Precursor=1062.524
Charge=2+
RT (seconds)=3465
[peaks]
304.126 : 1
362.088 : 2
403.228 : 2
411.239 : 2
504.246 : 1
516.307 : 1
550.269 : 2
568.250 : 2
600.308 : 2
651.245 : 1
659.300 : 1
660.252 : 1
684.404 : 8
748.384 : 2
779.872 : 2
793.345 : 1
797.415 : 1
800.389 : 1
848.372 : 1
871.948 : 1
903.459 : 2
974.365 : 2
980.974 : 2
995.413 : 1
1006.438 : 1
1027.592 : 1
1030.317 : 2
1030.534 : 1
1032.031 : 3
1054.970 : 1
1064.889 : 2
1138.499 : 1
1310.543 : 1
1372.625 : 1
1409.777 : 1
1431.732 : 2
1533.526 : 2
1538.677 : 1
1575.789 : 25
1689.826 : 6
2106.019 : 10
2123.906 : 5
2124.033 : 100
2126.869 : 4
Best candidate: GTYLNPM[+15.9949]AM[+15.9949]SQTLPALQQK (prob. 90%)
Formula: C91H150N24O30S2 | Calculated monoisotopic mass: 2123.0391 Da | Share of listed intensity explained: 69% | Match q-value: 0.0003 | Measured neutral mass: 2123.033 Da | Residues whose order the peaks leave open: G1-L4, P6-M7, A8-L13, P14-A15, Q17-K19
Explained peaks:
mz,ion
2124.033,parent
1575.789,y14
684.404,y6
1689.826,y15
779.872,y14-17^2
403.228,y3
793.345,b7
304.126,b3-18
516.307,y4
800.389,b8-64
1310.543,b12-17

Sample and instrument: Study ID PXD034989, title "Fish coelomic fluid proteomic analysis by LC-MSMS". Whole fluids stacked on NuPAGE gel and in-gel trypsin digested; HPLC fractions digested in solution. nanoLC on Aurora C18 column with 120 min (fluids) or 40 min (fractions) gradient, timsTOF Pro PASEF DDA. The digestion used trypsin. Run on timsTOF Pro.